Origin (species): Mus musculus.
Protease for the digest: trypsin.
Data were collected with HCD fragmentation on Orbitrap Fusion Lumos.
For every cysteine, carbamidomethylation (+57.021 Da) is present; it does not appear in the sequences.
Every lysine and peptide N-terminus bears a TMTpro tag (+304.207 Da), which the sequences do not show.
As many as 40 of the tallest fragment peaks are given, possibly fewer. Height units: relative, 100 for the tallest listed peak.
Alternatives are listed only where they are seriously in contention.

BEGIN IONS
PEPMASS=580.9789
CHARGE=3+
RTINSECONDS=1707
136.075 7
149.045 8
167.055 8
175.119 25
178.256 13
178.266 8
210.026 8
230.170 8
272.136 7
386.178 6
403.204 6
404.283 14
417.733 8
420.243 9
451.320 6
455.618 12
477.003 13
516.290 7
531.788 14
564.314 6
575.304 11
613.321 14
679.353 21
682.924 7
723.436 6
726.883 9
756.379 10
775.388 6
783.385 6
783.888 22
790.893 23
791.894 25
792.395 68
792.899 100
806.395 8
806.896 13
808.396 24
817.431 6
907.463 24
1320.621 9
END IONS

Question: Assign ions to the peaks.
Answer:
136.075	immonium Y
175.119	y1
272.136	y2-NH3
386.178	y3-NH3
403.204	y3
404.283	b1
417.733	b4 2+
516.290	y4
531.788	b6 2+
564.314	b2
575.304	precursor-NH3 3+
613.321	b7 2+
679.353	y5
726.883	b9 2+
775.388	b10-NH3 2+
808.396	y6
817.431	b4-NH3
907.463	y7
1320.621	y10-NH3

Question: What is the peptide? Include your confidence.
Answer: VCNRVEYLNNR
Confidence: 99%
Close rivals: n/a

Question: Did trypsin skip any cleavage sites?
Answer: The peptide has 1, after R4.

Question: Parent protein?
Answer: Plasminogen (Plg, P20918), residues 730 to 740.